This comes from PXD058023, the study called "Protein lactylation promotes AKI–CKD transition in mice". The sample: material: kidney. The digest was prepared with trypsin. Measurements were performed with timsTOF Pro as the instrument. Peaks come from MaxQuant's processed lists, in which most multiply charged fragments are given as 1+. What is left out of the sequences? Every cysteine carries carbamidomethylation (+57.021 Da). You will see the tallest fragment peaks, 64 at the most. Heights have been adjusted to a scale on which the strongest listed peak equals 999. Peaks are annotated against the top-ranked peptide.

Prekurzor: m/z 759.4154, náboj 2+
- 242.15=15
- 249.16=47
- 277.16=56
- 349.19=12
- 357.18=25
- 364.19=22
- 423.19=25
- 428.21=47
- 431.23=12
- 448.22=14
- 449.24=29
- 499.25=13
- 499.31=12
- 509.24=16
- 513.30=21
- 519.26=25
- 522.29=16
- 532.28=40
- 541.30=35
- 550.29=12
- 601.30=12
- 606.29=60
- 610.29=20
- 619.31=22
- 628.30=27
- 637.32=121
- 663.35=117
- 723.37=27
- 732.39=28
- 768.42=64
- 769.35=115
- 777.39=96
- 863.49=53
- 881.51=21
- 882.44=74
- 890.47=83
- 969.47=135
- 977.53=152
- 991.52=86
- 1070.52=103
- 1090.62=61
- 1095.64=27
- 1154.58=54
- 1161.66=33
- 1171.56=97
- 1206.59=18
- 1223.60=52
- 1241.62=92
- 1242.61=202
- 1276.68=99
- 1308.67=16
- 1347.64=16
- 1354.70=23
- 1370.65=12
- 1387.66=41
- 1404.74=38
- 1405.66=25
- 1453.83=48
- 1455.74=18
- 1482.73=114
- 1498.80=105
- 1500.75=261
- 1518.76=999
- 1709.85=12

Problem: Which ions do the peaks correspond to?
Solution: y3 +EM(ox)K 423.19 | y4 +K(hib) 637.32 | y6 +IL 863.49 | y7 +N 977.53 | y8 +I 1090.62 | y9 +A 1161.66 | y10 +D 1276.68 | y11 +Q 1404.74 | b2 +LQ 242.15 | b3 +D 357.18 | b4 +A 428.21 | b5 +I 541.30 | b7 +NI 768.42 | b8 +L 881.51 | b9 +K(hib) 1095.64 | y4-H2O 619.31 | y5-H2O 732.39 | b11-NH3 1354.70 | a5 513.30

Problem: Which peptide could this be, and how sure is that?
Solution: LQDAINILK(hib)EM(ox)K 90%